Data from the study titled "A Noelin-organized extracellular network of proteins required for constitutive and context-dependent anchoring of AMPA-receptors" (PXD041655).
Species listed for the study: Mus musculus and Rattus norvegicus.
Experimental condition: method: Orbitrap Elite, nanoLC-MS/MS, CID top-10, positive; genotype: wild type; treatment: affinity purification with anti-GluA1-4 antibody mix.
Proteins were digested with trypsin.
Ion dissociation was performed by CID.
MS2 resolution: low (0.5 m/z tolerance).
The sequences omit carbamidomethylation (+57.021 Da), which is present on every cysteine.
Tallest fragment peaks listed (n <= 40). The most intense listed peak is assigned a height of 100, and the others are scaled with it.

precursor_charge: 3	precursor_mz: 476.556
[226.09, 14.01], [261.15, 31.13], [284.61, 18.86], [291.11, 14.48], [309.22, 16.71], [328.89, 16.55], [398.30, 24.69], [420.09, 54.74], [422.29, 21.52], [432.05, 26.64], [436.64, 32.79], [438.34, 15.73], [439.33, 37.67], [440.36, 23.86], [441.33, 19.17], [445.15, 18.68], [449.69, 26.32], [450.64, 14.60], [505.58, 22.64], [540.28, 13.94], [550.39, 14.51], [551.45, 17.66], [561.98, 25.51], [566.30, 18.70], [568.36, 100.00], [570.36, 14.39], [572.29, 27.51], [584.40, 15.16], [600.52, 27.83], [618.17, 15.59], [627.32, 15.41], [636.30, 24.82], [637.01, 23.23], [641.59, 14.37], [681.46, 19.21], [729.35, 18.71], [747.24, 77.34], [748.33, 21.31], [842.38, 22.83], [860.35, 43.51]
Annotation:
261.15	y2
398.30	y3
550.39	y9++ or y5-H2O
568.36	y5
584.40	b10++
618.17	b5
636.30	y11++
641.59	b11++
681.46	y6
747.24	b6
748.33	b6 M+1
842.38	b7-H2O
860.35	b7
Assignment: (+27.99)-KGDECELLGHNK
Probability: 85%
Monoisotopic mass: 1426.6511 Da
Matched intensity: 42%
Cleavages seen: 7 of 11
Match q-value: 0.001
Neutral mass: 1426.646 Da
Order not fixed by the main ion series: G2-C5, L8-G9